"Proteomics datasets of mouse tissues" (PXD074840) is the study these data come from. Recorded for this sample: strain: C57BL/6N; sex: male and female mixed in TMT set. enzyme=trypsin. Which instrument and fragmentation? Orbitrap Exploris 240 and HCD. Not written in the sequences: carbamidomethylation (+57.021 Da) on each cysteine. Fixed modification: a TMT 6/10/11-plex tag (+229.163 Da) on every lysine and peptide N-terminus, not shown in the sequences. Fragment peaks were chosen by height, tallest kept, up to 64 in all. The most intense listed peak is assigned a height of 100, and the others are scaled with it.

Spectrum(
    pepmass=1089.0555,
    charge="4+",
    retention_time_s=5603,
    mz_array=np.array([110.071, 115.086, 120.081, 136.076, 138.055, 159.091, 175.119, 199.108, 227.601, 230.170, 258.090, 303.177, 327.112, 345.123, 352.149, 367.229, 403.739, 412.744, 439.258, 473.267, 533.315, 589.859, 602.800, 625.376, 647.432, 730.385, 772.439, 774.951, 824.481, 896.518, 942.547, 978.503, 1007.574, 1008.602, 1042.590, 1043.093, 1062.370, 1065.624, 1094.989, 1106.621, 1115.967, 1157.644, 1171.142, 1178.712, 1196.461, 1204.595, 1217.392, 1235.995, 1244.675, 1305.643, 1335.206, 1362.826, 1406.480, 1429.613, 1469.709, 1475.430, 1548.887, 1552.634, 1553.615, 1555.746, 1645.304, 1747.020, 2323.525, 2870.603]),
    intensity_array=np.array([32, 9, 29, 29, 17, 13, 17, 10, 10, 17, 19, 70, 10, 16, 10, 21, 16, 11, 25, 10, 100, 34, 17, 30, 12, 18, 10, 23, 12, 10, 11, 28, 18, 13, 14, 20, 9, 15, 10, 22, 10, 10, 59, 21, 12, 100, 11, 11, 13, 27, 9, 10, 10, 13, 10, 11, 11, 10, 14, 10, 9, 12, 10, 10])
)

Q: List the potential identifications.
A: HSGLLSALGLALADVVHEAQEPCSLSYTPETFAQLDQR 0.99

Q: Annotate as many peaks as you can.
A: 110.071: immonium H, 120.081: immonium F, 136.076: immonium Y, 175.119: y1, 199.108: int TP, 230.170: whole tag, 258.090: int PC, 303.177: y2, 327.112: int PCS-H2O, 345.123: int PCS, 352.149: int SYT, 367.229: b1, 403.739: b6-H2O^2, 412.744: b6^2, 439.258: b7-H2O^2, 533.315: b9^2, 589.859: b10^2, 602.800: y10^2, 625.376: b11^2, 730.385: y6, 774.951: b14^2, 824.481: b6, 942.547: b17^2, 978.503: y8, 1008.602: b8, 1042.590: b19^2, 1043.093: b19^2+i, 1065.624: b9, 1106.621: b20^2, 1171.142: b21^2, 1178.712: b10, 1204.595: y10, 1305.643: y11, 1362.826: b12, 1548.887: b14, 1555.746: y13, 1747.020: b16

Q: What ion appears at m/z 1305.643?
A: The m/z 1305.643 peak is y11, meaning the last 11 residues (TPETFAQLDQR), charge 1+.

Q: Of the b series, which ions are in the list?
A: b1, b6, b8, b9, b10, b11, b12, b14, b16, b17, b19, b20 and b21.